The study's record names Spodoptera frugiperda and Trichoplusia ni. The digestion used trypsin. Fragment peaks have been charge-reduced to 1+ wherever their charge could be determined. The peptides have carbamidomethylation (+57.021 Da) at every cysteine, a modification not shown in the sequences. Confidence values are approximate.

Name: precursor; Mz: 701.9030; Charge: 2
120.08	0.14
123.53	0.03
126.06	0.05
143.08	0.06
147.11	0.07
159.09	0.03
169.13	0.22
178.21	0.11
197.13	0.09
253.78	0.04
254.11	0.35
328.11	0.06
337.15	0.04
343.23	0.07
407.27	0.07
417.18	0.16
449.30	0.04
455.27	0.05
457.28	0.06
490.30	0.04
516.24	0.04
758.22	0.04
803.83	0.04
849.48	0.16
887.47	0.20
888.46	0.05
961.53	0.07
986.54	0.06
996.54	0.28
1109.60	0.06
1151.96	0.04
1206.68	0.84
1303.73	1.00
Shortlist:
1. VPPLFVVDEFLK: confident, 99%
Calculated mass: 1401.7908 Da | Precursor mass error: +0.5 ppm | Share of listed intensity explained: 64% | Order not shown by the fragments: P3-L4, V6-E9, F10-L11
Explained peaks:
F immonium: 120.08
y1: 147.11
a2: 169.13
b2: 197.13
b4: 407.27
int PPLF: 455.27
int PLFV: 457.28
y7: 849.48
b9: 996.54
y10: 1206.68
y11: 1303.73